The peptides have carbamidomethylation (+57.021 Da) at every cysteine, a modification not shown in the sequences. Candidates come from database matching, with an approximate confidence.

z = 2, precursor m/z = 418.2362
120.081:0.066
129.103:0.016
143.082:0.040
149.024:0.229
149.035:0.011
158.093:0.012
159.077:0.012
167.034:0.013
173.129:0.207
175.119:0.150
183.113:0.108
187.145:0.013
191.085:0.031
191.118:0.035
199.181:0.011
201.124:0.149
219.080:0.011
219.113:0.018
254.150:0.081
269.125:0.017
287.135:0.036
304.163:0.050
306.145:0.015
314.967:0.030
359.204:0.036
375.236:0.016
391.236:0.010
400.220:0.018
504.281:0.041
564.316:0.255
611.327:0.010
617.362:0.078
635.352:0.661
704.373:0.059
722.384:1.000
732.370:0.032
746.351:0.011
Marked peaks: 722.384: y6 | 635.352: y5 | 564.316: y4 | 173.129: a2 | 175.119: y1 | 201.124: b2 | 183.113: b2-H2O | 254.150: b3-H2O | 120.081: immonium F | 704.373: y6-H2O | 304.163: y2 | 287.135: y2-NH3 | 191.118: int(AF-CO) | 219.113: int(AF) | 400.220: y3-NH3 | 306.145: int(SAF) | 159.077: int(SA) | 158.093: y1-NH3
Proposed peptide: ISAFIER (99%)
PTMs: none
Monoisotopic mass: 834.4600 Da
Mass error: -2.5 ppm
Organism: Homo sapiens

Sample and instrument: Derived from Homo sapiens. Proteins were subjected to digestion with trypsin. For these spectra the fragmentation method was HCD.